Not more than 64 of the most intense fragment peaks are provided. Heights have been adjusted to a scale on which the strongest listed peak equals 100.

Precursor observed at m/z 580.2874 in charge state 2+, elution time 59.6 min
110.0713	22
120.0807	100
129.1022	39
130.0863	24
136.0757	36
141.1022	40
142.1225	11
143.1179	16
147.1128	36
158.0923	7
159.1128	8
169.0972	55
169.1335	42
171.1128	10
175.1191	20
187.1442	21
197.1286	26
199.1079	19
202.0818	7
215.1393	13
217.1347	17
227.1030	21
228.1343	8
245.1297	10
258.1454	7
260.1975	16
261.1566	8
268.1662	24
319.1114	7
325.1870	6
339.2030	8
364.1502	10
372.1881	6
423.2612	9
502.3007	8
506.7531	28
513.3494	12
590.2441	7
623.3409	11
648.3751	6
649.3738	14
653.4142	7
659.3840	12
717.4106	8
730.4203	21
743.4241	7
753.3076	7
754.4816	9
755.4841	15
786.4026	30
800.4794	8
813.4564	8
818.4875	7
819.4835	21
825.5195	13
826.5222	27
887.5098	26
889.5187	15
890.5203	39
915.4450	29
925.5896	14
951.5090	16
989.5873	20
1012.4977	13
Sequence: FPEYAEYLK (confidence 99%)
Modifications: none
Molecular formula: C57H78N10O16
Monoisotopic mass: 1158.5597 Da
Share of listed intensity explained: 36%
Bonds covered: 7 of 8
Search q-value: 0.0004
Protein's organism: Dehalobacter restrictus
Neutral mass: 1158.560 Da
Stretches of unproven order: A5-E6
Labelled peaks:
* 120.0807 = immonium F
* 129.1022 = y1-H2O
* 130.0863 = y1-NH3
* 136.0757 = immonium Y
* 147.1128 = y1
* 217.1347 = a2
* 245.1297 = b2
* 260.1975 = y2
* 364.1502 = EYA internal
* 423.2612 = y3
* 506.7531 = y8^2
* 590.2441 = PEYAE internal
* 623.3409 = y5
* 753.3076 = PEYAEY internal
* 786.4026 = y6
* 915.4450 = y7
* 1012.4977 = y8

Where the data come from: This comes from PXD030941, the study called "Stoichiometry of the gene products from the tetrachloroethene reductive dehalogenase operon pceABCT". The sample comes from Dehalobacter restrictus. Sonication lysis, ultracentrifugation into soluble and membrane fractions, RapiGest, reduction/alkylation, Trypsin/LysC digestion, C18 stage tip; nanoLC C18 150 min gradient on Orbitrap Exploris 480, DDA top10 HCD. Proteolytic enzyme: trypsin. How were the spectra acquired? On Orbitrap Exploris 480, using HCD.